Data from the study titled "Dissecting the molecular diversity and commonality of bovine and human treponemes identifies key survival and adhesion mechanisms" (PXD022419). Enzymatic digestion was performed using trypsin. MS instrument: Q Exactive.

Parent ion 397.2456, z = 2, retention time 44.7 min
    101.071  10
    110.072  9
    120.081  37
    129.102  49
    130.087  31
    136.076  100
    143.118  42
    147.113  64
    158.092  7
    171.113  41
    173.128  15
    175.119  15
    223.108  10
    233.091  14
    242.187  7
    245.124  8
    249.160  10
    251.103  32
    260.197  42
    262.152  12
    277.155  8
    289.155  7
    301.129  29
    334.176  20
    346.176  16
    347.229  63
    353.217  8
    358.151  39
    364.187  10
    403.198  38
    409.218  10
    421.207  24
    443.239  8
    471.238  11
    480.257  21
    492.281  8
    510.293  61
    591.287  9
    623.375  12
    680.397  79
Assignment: LGIYSLK
Certainty: confident
Next best: none
Theoretical neutral mass: 792.4745 Da
Matched intensity: 72%
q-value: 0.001
Neutral mass: 792.477 Da
Identified fragments:
m/z 136.08: Y immonium
m/z 680.40: y6
m/z 147.11: y1
m/z 347.23: y3
m/z 510.29: y4
m/z 129.10: y1-H2O
m/z 260.20: y2
m/z 143.12: a2
m/z 171.11: b2
m/z 251.10: internal YS
m/z 130.09: y1-NH3
m/z 421.21: internal GIYS
m/z 334.18: internal GIY
m/z 346.18: internal IYS-H2O
m/z 233.09: internal YS-H2O
m/z 623.38: y5
m/z 364.19: internal IYS
m/z 249.16: internal IY-CO
m/z 223.11: internal YS-CO
m/z 277.16: internal IY
m/z 492.28: y4-H2O
m/z 242.19: y2-H2O
Likely co-fragmented peptide: YHGLIQAFSR (3+, m/z 397.88): y1 175.12, y2 262.15, b2 301.13, b3 358.15, y3 409.22, b4 471.24, y4 480.26